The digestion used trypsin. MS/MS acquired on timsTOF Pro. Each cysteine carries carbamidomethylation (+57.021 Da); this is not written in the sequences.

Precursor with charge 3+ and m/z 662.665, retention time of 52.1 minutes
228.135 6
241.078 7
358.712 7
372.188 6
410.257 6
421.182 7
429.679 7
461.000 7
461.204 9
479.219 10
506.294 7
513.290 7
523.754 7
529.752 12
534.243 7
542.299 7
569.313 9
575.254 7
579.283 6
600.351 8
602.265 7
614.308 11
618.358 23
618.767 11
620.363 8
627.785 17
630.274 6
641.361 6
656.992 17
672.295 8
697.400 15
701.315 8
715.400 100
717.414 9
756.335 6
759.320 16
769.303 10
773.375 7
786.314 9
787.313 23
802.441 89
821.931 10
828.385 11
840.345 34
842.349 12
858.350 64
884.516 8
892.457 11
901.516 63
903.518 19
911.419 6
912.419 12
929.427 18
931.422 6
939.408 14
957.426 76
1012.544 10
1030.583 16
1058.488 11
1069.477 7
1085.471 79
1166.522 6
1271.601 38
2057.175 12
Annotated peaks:
618.358,y6+
715.400,y7+ +P
802.441,y8+ +S
901.516,y9+ +V
600.351,y12++ +AVQ
787.313,b7+
858.350,b8+ +A
429.679,b8++
957.426,b9+ +V
479.219,b9++
1085.471,b10+ +Q
1271.601,b12+ +VS
1012.544,y10-NH3+
506.294,y10-H2O++
769.303,b7-H2O+
840.345,b8-H2O+
939.408,b9-H2O+
534.243,b10-H2O++
1166.522,b11-H2O+
627.785,b12-NH3++
911.419,b18-H2O++
759.320,a7+
929.427,a9+
656.992,precursor-NH3+++
228.135,internal VQ
Shortlist:
* EGEERGEAVQVSPPFLGGK (90%)
Chemical formula: C86H136N24O30
Bond coverage: 7 of 18
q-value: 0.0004